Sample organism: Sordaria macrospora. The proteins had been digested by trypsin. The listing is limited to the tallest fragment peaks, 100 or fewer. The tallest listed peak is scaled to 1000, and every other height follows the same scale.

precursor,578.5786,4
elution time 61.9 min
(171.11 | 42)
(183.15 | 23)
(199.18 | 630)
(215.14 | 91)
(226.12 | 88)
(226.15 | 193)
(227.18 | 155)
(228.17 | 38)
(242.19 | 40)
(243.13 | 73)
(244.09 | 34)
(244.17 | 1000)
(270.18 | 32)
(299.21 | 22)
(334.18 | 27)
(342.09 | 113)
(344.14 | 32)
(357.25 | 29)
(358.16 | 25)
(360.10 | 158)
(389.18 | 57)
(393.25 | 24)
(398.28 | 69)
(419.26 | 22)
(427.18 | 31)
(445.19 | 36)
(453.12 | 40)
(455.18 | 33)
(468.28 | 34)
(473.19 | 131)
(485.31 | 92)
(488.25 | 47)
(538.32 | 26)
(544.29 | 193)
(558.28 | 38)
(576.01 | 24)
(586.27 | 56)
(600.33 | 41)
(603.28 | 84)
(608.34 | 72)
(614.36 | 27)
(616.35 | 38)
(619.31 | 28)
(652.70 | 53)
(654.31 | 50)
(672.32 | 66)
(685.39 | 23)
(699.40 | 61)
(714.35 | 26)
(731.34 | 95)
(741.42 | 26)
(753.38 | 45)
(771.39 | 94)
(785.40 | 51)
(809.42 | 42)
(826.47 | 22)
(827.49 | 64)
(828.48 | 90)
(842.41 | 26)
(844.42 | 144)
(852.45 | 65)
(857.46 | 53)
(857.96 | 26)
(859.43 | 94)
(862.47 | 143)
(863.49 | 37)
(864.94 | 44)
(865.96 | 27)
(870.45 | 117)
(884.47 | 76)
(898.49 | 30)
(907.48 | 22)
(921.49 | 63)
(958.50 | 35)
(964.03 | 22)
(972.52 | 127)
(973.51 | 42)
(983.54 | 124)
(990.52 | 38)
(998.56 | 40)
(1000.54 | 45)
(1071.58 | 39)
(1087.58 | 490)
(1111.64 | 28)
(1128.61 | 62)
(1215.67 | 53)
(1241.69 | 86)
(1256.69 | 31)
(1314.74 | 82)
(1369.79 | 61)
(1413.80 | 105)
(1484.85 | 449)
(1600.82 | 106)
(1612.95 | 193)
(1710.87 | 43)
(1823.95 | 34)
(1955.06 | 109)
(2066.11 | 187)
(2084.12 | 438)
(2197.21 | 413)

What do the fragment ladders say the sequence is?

Taking the precursor at m/z 578.5786 with its charge of 4+, we get a neutral mass of 2310.285 Da.

y ladder, read from the C-terminal end, beginning with water plus a proton (19.018):
y2 244.17: +225.15 = maybe K + P; order not shown
y3 357.25: +113.08 = L/I
y4 485.31: +128.06 = Q
y5 600.33: +115.02 = D
y6 699.40: +99.07 = V
y7 862.47: +163.07 = Y
y8 990.52: +128.05 = Q
y9 1087.58: +97.06 = P
y10 1215.67: +128.09 = K
y11 1314.74: +99.07 = V
y12 1413.80: +99.06 = V
y13 1484.85: +71.05 = A
y14 1612.95: +128.10 = K
The whole peptide (MH+) lies 698.34 above the last y ion, matching a stretch of undetermined residues

Reading from the N-terminal end, the b series starts at a proton (1.007):
b2 227.18: +226.17 = a mass that would fit L/I + L/I
b 586.27: +359.09 = a stretch of undetermined residues
b 898.49: +312.22 = a mass that would fit R + R
b 1955.06: +1056.57 = a stretch of undetermined residues
Remainder from the last b ion to MH+ minus water: 338.22 = a stretch of undetermined residues

Across the two ladders, b 586.27 to the complement of y 1612.95: 113.08 = L/I

So far the sequence reads <226.17><359.09>LKAVVKPQYVDQL<225.15>, with masses in place of the unread parts. Mass does not tell L from I, so L stands for either.

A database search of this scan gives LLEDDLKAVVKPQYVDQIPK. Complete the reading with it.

226.17 Da is LL, whose residues add up to 226.168.
359.09 Da is EDD, whose residues add up to 359.096.
225.15 Da is PK, whose residues add up to 225.148.
Its calculated mass is 2310.283 Da, and the precursor gives 2310.285.

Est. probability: 0.99
Marked peaks: AV internal = 171.11 | a2 = 199.18 | LE-CO internal = 215.14 | PQ internal = 226.12 | y2-H2O = 226.15 | b2 = 227.18 | VK internal = 228.17 | LK internal = 242.19 | LE internal = 243.13 | DQ internal = 244.09 | y2 = 244.17 | AVV internal = 270.18 | KAV internal = 299.21 | EDD-H2O internal = 342.09 | DDL internal = 344.14 | y3 = 357.25 | LED internal = 358.16 | EDD internal = 360.10 | PQY internal = 389.18 | KAVV internal = 398.28 | y4-NH3 = 468.28 | LEDD internal = 473.19 | y4 = 485.31 | PQYV internal = 488.25 | y14+++ = 538.32 | y9++ = 544.29 | a5 = 558.28 | y15+++ = 576.01 | b5 = 586.27 | y5 = 600.33 | PQYVD internal = 603.28 | y10++ = 608.34 | y16+++ = 614.36 | y17+++ = 652.70 | y6 = 699.40 | PQYVDQ internal = 731.34 | y7 = 862.47 | b8 = 898.49 | y8-H2O = 972.52 | y8-NH3 = 973.51 | y8 = 990.52 | y9 = 1087.58 | y10 = 1215.67 | y11 = 1314.74 | y12 = 1413.80 | y13 = 1484.85 | y14 = 1612.95 | b17 = 1955.06